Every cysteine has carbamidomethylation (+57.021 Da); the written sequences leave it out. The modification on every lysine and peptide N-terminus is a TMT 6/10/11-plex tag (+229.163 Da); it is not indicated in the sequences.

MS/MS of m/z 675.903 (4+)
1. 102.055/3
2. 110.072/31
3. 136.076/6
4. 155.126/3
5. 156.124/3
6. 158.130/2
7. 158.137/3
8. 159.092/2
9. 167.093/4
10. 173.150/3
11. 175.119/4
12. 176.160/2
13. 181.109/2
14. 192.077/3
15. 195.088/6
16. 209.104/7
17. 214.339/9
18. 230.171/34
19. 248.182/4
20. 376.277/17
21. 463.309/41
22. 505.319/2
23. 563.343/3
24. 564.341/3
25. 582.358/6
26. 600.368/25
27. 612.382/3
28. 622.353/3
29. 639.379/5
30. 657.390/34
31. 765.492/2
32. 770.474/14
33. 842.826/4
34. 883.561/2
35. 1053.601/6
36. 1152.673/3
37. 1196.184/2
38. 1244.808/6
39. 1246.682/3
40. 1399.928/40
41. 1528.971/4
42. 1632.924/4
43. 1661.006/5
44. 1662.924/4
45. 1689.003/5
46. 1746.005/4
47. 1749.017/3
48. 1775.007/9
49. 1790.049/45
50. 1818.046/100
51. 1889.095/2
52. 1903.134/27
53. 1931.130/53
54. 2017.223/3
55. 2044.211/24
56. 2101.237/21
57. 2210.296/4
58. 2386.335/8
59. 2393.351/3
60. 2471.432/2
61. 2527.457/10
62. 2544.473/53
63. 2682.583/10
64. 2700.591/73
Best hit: GILKKGDECELLGHSK [0.99]
Modifications: only the fixed ones
Chemical formula: C108[13C]16H210N26[15N]4O33S
Bond coverage: 9 of 15
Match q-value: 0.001
Protein's organism: Homo sapiens
Neutral mass: 2699.583 Da
Assignments: imm E at 102.055, imm H at 110.072, int GH-CO at 167.093, int GH at 195.088, tag ion at 230.171, y1 at 376.277, y2 at 463.309, y3-H2O at 582.358, y3 at 600.368, y4-H2O at 639.379, y4 at 657.390, y5 at 770.474, y6 at 883.561, b7 at 1399.928, b8 at 1528.971, a9 at 1661.006, b9 at 1689.003, a10 at 1790.049, b10 at 1818.046, a11 at 1903.134, b11 at 1931.130, b12 at 2044.211, b13 at 2101.237, prec at 2700.591

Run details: This one is from Homo sapiens. Experimental condition: strain: iPSC line with NKX2-1 GFP and SFTPC tdTomato reporters; material: iPSC-derived alveolar epithelial type 2 cells; genotype: doxycycline-inducible KRAS G12D in AAVS1; extract: whole proteome; tmt mix: doxycycline vs vehicle. Enzyme: trypsin. The experiment used Q Exactive HF-X as its mass spectrometer. Charge deconvolution was applied to those fragments whose charge was readable.